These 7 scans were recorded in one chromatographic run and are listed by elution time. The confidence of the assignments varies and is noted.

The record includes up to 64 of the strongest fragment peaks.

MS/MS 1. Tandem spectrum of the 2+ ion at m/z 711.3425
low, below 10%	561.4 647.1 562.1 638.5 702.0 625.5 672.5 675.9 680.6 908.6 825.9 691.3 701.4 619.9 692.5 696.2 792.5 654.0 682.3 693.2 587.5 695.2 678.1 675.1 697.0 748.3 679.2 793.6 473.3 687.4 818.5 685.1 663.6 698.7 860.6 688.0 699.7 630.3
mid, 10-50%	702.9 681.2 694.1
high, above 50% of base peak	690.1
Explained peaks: 647.1: y10 2+, 562.1: b4, 792.5: b6 +TE
Candidate: ERFETER(cit)NSPR (40%); alternatively ERFETERN(deam)SPR (5%)

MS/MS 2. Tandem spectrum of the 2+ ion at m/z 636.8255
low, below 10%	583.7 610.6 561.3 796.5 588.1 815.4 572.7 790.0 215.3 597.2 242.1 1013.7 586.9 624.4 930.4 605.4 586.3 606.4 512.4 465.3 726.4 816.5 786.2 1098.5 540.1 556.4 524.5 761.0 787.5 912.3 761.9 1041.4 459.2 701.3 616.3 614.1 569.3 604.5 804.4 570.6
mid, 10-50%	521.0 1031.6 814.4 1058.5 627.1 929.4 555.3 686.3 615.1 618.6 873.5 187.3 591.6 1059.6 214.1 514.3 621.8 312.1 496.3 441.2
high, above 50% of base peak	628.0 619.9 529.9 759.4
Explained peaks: 459.2: y4, 759.4: y6 +NW, 873.5: y8 +GG, 1058.5: y10 +GQ, 529.9: y10 2+, 514.3: b6, 814.4: b8 +NW, 242.1: y2-H2O, 441.2: y4-H2O, 1041.4: y10-NH3, 496.3: b6-H2O, 796.5: b8-H2O, 187.3: a2, 1098.5: a11, 628.0: precursor-H2O 2+, 815.4: b8 iso1, 1059.6: y10 iso1
Candidate: GR(cit)GQGGNWQALK (60%); alternatively GRGQ(deam)GGNWQALK (30%)
Taxon: Mus musculus

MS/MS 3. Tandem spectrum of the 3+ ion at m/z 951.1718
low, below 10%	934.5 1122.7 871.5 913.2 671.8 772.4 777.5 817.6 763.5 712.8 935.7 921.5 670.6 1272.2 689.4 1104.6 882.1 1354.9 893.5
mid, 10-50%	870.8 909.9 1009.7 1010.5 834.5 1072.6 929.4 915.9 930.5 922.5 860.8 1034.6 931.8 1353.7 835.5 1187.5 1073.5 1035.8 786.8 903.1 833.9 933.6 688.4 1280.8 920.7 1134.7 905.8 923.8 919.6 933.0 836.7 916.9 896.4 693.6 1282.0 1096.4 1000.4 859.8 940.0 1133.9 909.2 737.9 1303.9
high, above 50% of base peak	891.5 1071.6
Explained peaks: 834.5: y7, 1034.6: y9 +AE, 1280.8: y11 +FV, 870.8: y23 3+, 1071.6: b9, 693.6: b12 2+ +AK(me)T, 786.8: b14 2+ +SV, 909.9: b16 2+ +FV, 1009.7: b18 2+ +AE, 1303.9: b23 2+, 882.1: y16-H2O 2+, 835.5: y7 iso1, 1072.6: b9 iso1, 1282.0: y11 iso1
Candidate: IEAQNRPFDAK(me)TSVFVAEPKESFVK (30%)

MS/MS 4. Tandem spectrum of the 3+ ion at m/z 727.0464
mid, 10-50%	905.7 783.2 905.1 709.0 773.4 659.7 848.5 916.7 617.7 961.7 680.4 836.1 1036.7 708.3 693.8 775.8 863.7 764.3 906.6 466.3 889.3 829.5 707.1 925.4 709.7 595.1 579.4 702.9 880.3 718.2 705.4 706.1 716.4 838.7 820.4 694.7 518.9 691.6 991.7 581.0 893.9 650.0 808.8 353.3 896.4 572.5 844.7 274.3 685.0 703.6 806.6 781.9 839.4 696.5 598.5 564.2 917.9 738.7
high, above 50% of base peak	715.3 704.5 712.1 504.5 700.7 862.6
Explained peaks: 274.3: y2 +VR, 504.5: y4 +TE, 617.7: y5 +L, 704.5: y6 +S, 775.8: y7 +A, 862.6: y8 +S, 991.7: y9 +E, 905.1: y15 2+, 961.7: y16 2+ +I, 595.1: b9 2+, 659.7: b10 2+ +E, 738.7: b12 2+ +SA, 838.7: b14 2+ +SL, 889.3: b15 2+ +T, 844.7: y8-H2O, 773.4: b13-H2O 2+, 705.4: y6 iso1, 863.7: y8 iso1
Candidate: EQILLQK(cam)DYESASLTEVR (40%); alternatively EQILLQKD(cam)YESASLTEVR (25%); alternatively EQILLQKDYE(cam)SASLTEVR (5%)

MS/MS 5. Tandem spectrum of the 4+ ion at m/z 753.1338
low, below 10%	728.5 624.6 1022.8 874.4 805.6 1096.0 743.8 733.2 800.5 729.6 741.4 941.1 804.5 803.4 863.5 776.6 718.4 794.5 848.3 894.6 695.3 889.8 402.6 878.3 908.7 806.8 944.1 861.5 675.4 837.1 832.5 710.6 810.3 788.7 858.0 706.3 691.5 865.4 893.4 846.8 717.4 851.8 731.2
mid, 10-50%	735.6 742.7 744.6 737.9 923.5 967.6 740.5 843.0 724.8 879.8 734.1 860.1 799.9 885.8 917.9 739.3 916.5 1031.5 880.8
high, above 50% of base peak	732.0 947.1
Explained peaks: 675.4: y6, 624.6: y11 2+, 744.6: y13 2+ +LQ, 860.1: y15 2+ +DD, 916.5: y16 2+ +L, 1031.5: y18 2+ +QT, 799.9: y21 3+ +AHQ, 843.0: y22 3+ +E, 885.8: y23 3+ +Q, 923.5: y24 3+ +L, 947.1: y25 3+ +A
Candidate: K(carb)ALQEAHQQTLDDLQAEEDKVNTLTK (75%)

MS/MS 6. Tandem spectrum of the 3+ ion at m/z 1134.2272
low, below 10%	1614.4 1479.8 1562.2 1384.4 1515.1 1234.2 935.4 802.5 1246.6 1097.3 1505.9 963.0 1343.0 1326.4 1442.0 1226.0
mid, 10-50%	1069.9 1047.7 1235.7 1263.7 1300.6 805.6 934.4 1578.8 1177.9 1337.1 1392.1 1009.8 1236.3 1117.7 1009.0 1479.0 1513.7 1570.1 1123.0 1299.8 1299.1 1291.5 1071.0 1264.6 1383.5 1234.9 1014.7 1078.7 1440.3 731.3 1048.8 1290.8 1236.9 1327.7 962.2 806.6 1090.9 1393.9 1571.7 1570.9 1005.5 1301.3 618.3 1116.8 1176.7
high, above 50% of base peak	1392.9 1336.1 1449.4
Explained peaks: 805.6: y7, 1299.8: y23 2+, 618.3: b5, 802.5: b7 +SP, 1047.7: b28 3+, 1392.1: b25 2+ or y25 2+, 806.6: y7 iso1
Candidate: FEDILSPAEYDALESPSEAFRKVTSEDILK selected as M+1 (30%)

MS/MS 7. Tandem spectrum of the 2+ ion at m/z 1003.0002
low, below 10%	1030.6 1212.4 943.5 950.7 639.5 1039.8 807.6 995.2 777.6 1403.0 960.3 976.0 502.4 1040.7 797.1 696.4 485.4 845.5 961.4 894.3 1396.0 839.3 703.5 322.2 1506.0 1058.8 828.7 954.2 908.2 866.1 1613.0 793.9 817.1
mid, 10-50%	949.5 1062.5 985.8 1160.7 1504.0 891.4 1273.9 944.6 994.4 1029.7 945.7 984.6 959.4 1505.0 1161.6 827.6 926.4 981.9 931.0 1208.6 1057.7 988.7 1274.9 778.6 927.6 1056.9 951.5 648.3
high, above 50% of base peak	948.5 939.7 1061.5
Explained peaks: 322.2: y2 +FR, 648.3: y4 +YY, 777.6: y5 +E, 891.4: y6 +N, 948.5: y7 +G, 1061.5: y8 +I, 1160.7: y9 +V, 1273.9: y10 +L, 1403.0: y11 +E, 502.4: b5, 845.5: b8 +TEL, 944.6: b9 +V, 1057.7: b10 +I, 943.5: y16-H2O 2+, 994.4: precursor-H2O 2+, 949.5: y7 iso1, 1058.8: b10 iso1, 1062.5: y8 iso1, 1161.6: y9 iso1, 1274.9: y10 iso1
Candidate: TN(deam)ATITELVIGNEYYFR (90%)
Backbone bonds with an ion: 10 of 16 | Taxon: Mus musculus

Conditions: The sample comes from Mus musculus. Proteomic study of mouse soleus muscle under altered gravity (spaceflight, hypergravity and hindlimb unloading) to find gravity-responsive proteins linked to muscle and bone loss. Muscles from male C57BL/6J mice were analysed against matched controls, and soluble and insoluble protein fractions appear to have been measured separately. Sample conditions: strain: C57BL/6J; material: soleus muscle; treatment: hypergravity. Peptides were generated by digestion with trypsin. Run on LTQ Orbitrap Elite. The fragment scans are low resolution (about ±0.5 m/z).